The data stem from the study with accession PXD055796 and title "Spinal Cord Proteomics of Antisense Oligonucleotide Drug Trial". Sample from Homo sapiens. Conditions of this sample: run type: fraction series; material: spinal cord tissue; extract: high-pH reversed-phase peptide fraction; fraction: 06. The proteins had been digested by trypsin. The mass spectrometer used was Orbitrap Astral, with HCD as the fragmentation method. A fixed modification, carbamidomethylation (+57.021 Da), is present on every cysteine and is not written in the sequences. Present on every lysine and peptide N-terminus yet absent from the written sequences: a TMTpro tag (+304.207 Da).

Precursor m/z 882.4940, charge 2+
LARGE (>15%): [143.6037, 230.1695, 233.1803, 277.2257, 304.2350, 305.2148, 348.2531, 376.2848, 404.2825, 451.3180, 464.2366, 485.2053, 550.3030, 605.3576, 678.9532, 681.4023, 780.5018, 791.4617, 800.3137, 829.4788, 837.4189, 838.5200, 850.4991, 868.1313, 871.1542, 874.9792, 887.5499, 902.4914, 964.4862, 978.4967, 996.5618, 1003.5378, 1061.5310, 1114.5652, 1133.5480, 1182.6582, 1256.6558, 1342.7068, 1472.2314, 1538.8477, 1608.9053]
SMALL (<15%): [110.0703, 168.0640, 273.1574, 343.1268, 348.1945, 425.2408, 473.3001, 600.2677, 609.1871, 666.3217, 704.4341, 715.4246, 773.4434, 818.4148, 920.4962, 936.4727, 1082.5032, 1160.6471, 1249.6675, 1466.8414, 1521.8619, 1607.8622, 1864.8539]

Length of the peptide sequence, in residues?
It contains 11 residues.

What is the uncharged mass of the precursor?
Take the m/z, subtract 1.00728, multiply what remains by 2, and you get 1762.973 Da.

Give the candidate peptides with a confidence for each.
{"VSGGVSEM[Oxidation]VFK": "99%"}

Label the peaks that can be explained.
y1 at 451.3180, b1 at 404.2825, b4 at 605.3576, b5 at 704.4341, b6 at 791.4617, b7 at 920.4962, y6-CH4SO at 996.5618, y9-NH3 at 1256.6558, y10-H2O at 1342.7068, b2-H2O at 473.3001, b6-H2O at 773.4434, b7-H2O at 902.4914, b8-CH4SO at 1003.5378, b10-CH4SO at 1249.6675, a1 at 376.2848, prec-CH4SO++ at 850.4991, intact tag at 305.2148

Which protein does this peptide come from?
Receptor-type tyrosine-protein phosphatase zeta (PTPRZ1, P23471), residues 112 to 122.